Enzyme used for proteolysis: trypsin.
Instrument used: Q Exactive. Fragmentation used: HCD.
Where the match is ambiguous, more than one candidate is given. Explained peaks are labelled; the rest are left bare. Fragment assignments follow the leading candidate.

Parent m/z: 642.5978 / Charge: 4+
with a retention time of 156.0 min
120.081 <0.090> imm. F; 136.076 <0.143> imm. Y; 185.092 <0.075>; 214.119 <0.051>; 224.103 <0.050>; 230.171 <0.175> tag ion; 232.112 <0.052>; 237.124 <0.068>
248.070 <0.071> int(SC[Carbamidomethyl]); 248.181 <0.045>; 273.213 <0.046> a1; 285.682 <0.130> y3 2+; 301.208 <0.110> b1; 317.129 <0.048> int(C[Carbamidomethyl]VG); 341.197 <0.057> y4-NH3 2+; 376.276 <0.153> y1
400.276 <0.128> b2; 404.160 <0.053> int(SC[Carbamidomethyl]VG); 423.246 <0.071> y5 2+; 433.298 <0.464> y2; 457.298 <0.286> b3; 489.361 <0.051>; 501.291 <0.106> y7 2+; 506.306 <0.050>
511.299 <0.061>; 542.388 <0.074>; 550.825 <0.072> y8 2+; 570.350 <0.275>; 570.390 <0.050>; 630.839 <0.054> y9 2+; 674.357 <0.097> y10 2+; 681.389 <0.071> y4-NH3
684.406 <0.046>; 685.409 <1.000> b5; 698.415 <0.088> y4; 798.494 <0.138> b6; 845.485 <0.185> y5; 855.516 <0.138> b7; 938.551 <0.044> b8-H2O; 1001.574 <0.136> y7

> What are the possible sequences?
[TMT6plex]-AVGIDLGTTYSC[Carbamidomethyl]VGVFQHGK[TMT6plex]
Assignment confidence: 99%

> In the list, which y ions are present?
y1, y2, y3, y4, y5, y7, y8, y9 and y10.

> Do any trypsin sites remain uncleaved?
The peptide contains none.